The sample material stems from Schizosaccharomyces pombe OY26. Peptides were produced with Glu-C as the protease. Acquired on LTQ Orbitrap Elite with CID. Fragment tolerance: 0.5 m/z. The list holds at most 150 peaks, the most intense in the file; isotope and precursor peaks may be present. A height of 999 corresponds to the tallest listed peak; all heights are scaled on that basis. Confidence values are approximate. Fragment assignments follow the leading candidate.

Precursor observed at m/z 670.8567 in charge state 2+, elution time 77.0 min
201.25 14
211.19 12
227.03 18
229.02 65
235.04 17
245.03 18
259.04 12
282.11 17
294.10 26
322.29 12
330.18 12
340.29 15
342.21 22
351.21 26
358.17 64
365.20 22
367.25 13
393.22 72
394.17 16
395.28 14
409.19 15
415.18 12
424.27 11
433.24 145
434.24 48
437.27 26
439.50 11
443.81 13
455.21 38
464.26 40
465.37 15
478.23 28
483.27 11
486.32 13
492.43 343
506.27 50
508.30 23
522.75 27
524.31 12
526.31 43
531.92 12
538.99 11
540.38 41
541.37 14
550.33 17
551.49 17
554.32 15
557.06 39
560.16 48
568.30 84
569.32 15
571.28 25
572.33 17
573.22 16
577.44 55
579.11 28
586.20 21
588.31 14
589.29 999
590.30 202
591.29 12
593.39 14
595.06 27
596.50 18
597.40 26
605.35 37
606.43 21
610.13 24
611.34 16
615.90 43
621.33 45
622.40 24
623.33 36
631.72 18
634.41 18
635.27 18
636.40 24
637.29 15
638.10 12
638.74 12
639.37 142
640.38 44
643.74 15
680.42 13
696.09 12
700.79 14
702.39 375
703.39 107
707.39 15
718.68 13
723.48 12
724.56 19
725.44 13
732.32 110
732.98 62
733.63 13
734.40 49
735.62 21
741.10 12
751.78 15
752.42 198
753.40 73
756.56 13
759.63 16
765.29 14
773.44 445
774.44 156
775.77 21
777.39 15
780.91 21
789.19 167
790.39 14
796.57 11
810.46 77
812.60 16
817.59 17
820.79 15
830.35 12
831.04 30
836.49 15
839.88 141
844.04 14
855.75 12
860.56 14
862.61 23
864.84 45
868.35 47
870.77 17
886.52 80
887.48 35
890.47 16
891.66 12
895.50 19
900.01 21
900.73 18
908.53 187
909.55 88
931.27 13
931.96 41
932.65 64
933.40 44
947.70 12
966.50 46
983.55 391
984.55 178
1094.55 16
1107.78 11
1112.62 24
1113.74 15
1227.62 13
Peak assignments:
- 589.29: y5
- 773.44: y7
- 983.55: y9
- 702.39: y6
- 492.43: y9++
- 590.30: y5 13C
- 752.42: b7
- 908.53: b8
- 984.55: y9 13C
- 774.44: y7 13C
- 433.24: y4
- 639.37: b6
- 703.39: y6 13C
- 909.55: b8 13C
- 568.30: b5
- 886.52: y8
- 753.40: b7 13C
- 358.17: b3
- 734.40: b7-H2O
- 434.24: y4 13C
- 966.50: y9-NH3
- 621.33: b6-H2O
- 640.38: b6 13C
- 540.38: a5
- 455.21: b4
- 887.48: y8 13C
- 437.27: b4-H2O
- 571.28: y5-H2O
- 1112.62: y10
- 622.40: b6-H2O 13C
- 569.32: b5 13C
- 1113.74: y10 13C
Putative peptide: LDEPIAIRPTSE
Certainty: 99%
Could also be: none found
Mods: none; Elemental formula: C58H97N15O21; Error: +0.4 ppm; Intensity explained: 62%; Source protein: Putative proline--tRNA ligase C19C7.06 (prs1, O60155)